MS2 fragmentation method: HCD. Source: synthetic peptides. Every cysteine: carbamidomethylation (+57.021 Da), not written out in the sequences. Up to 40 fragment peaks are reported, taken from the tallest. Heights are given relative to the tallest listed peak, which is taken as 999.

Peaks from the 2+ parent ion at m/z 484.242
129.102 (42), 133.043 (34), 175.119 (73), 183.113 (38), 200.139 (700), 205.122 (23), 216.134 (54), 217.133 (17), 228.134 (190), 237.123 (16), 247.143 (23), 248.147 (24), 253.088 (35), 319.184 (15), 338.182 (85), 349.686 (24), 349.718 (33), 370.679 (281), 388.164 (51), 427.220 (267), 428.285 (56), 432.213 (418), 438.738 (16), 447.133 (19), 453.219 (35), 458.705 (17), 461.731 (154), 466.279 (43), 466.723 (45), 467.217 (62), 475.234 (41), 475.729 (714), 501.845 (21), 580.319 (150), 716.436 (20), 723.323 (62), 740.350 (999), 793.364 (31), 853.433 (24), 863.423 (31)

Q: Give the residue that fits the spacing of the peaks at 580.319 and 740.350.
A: The separation is 160.031, consistent with cysteine (C) with carbamidomethylation at residue mass 160.031.

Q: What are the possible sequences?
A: NICNKYR
How sure: 0.99

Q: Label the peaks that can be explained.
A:
740.350,y5
475.729,prec-NH3(2+)
200.139,a2
370.679,y5(2+)
427.220,y6(2+)
228.134,b2
580.319,y4
338.182,y2
175.119,y1
723.323,y5-NH3
388.164,b3
466.279,y3
475.234,prec-H2O(2+)
133.043,immonium C(cam)
793.364,b6
853.433,y6

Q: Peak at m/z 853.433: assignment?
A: Ion: y6. m/z: 853.433. Corresponds to the last 6 residues (ICNKYR), charge 1+.

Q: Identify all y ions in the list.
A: y1, y2, y3, y4, y5 and y6.